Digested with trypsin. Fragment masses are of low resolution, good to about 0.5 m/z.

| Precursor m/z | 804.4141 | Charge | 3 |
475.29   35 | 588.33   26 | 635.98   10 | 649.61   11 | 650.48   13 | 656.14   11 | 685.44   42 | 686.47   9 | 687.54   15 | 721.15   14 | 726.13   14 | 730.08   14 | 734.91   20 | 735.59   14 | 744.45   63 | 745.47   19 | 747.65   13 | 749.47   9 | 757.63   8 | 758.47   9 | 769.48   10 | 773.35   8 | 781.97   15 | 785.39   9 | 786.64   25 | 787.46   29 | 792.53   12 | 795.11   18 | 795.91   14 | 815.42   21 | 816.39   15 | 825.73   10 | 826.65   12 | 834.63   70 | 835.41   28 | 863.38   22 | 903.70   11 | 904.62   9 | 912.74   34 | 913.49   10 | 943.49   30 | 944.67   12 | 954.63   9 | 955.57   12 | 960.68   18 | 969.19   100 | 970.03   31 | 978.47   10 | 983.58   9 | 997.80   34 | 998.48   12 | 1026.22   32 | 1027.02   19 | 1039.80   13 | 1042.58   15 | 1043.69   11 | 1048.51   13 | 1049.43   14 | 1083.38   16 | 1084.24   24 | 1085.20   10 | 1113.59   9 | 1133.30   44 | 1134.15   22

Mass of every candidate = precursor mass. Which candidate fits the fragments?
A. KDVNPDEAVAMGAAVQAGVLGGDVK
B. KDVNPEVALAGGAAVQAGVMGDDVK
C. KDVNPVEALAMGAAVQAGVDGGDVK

A, which is KDVNPDEAVAMGAAVQAGVLGGDVK. b and y ions with a match: 23 for A, 8 for B and 11 for C.

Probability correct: 0.99
Assignments:
969.19: b20 2+
834.63: b17 2+
744.45: y8
1133.30: b24 2+
685.44: b14 2+
475.29: y5
997.80: b21 2+
912.74: b19 2+
1026.22: b22 2+
943.49: y10
588.33: y6
815.42: y9
734.91: b15 2+
745.47: y8 M+1
1042.58: y11
944.67: y10 M+1
1043.69: y11 M+1
1113.59: y12